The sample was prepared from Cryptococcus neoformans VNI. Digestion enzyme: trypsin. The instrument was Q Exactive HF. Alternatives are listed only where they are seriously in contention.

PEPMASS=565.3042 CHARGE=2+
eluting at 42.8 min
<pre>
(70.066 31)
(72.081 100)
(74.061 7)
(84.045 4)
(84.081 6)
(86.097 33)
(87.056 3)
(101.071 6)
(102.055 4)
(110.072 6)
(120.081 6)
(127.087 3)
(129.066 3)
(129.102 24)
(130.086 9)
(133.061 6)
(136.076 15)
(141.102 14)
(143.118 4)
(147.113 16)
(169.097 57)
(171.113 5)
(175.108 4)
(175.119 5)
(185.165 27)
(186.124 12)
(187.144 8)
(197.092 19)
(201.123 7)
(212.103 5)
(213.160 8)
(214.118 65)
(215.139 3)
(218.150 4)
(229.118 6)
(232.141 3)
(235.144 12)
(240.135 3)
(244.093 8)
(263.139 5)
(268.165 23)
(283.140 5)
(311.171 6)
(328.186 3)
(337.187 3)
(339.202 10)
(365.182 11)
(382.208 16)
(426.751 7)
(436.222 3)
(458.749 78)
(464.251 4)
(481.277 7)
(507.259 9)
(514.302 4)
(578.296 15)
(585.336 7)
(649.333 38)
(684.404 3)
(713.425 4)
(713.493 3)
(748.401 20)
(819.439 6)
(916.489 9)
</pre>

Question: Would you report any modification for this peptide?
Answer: Yes, the peptide has oxidation on M9.

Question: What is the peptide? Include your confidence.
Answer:
#1 VNPAVAAAM[+15.9949]AAK (prob. 99%)

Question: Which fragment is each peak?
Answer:
ion	m/z
V immonium	72.081
y_10^2	458.749
b_2	214.118
internal-PA	169.097
y_7	649.333
P immonium	70.066
y_1-18	129.102
internal-PAV	268.165
y_8	748.401
b_2-17	197.092
b_4	382.208
y_1	147.113
y_6	578.296
internal-PA-28	141.102
a_2	186.124
b_4-17	365.182
internal-PAVA	339.202
y_1-17	130.086
y_10	916.489
y_5	507.259
b_5	481.277
y_7-64	585.336
y_2-17	201.123
y_10-64^2	426.751
K-17 immonium	84.081
b_3	311.171
y_9	819.439
internal-NP	212.103
internal-NPA	283.140
internal-AV	171.113
internal-AV-28	143.118
y_2	218.150
y_6-64	514.302
b_5-17	464.251
N immonium	87.056
y_8-64	684.404
y_4	436.222

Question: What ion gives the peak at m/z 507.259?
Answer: m/z 507.259, ion y_5, the last 5 residues (AMAAK), charge 1+.